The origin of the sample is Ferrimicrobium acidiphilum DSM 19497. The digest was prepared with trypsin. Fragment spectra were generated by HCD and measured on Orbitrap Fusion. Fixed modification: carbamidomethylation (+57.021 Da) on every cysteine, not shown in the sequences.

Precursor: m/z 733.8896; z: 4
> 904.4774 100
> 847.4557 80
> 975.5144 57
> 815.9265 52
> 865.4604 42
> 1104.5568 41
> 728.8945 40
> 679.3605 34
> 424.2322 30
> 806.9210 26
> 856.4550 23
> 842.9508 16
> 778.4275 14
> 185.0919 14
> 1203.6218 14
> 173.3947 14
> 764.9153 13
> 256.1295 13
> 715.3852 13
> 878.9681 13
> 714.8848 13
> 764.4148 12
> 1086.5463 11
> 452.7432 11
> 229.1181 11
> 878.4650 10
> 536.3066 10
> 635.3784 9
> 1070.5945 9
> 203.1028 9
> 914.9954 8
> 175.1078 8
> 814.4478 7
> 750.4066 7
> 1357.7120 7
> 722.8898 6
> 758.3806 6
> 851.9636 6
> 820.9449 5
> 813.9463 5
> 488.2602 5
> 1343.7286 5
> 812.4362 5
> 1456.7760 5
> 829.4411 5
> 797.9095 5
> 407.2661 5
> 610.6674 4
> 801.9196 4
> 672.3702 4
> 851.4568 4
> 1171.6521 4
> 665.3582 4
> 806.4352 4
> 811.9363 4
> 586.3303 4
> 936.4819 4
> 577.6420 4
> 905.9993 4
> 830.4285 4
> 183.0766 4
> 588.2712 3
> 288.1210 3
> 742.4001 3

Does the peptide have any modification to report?
None.

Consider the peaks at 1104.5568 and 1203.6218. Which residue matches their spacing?
Here the gap is 99.0650, a match for valine (V) with its residue mass of 99.0684.

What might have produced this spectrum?
TTAPPNLVLGHEITGEVVEAGPDVEFIK (0.99)

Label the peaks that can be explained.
{"y3 +FIK": 407.2661, "y4 +E": 536.3066, "y5 +V": 635.3784, "y6 +D": 750.4066, "y7 +P": 847.4557, "y7^2+": 424.2322, "y8 +G": 904.4774, "y8^2+": 452.7432, "y9 +A": 975.5144, "y9^2+": 488.2602, "y10 +E": 1104.5568, "y11 +V": 1203.6218, "b2 +TT": 203.1028, "b13": 1343.7286, "b13^2+": 672.3702, "b14^2+ +T": 722.8898, "b16^2+ +GE": 815.9265, "b17^2+ +V": 865.4604, "b18^2+ +V": 914.9954, "y7-18": 829.4411, "y7-17": 830.4285, "y10-18": 1086.5463, "y16-18^2+": 842.9508, "b2-18": 185.0919, "b3-18": 256.1295, "b15-18^2+": 742.4001, "b16-18^2+": 806.9210, "b17-18^2+": 856.4550, "a2": 175.1078, "int(EV)": 229.1181, "int(TGE)": 288.1210, "int(PDVEF)": 588.2712}

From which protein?
Glutathione-independent formaldehyde dehydrogenase (fdhA, A0A0D8FW21), residues 67 to 94.

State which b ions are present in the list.
b2, b13, b14, b16, b17 and b18.

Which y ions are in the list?
y3, y4, y5, y6, y7, y8, y9, y10 and y11.

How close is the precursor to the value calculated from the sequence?
The mass error is +2.2 ppm, as the calculated m/z is 733.8880.